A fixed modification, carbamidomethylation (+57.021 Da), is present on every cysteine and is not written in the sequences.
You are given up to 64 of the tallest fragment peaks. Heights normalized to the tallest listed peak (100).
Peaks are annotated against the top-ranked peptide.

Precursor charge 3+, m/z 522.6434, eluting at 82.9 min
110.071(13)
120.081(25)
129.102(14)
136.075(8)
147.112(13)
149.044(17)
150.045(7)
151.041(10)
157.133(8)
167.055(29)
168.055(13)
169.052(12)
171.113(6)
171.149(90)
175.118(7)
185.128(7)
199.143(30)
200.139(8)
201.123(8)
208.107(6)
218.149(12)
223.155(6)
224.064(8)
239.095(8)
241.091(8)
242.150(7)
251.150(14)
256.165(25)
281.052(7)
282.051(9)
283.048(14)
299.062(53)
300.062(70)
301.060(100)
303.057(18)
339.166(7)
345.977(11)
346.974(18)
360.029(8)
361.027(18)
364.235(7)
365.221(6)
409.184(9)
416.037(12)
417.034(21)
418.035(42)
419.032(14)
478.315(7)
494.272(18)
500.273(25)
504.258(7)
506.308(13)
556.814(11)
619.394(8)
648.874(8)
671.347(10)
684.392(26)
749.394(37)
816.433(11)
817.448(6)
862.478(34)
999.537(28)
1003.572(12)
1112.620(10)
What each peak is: y1 147.112, y2 218.149, y3 365.221, y7 749.394, y8 862.478, y9 999.537, y9++ 500.273, y10 1112.620, y10++ 556.814, y12++ 648.874, y13++ 684.392, b2 199.143, y1-H2O 129.102, y2-H2O 200.139, y2-NH3 201.123, a2 171.149, int(VAA) 242.150, int(AAI) 256.165, int(ILH) 364.235, immonium H 110.071, immonium F 120.081
Likeliest peptide: VVAAILHLGNVNFAK
Estimated probability: 99%
PTMs: none; Formula: C73H120N20O18; Precursor error: -0.4 ppm; Share of listed intensity explained: 39%; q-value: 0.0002

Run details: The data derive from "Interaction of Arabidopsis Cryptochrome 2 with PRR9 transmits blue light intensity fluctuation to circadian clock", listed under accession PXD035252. Source species: Arabidopsis thaliana. Digestion of the proteins employed trypsin. Acquisition: HCD on Orbitrap Fusion Lumos.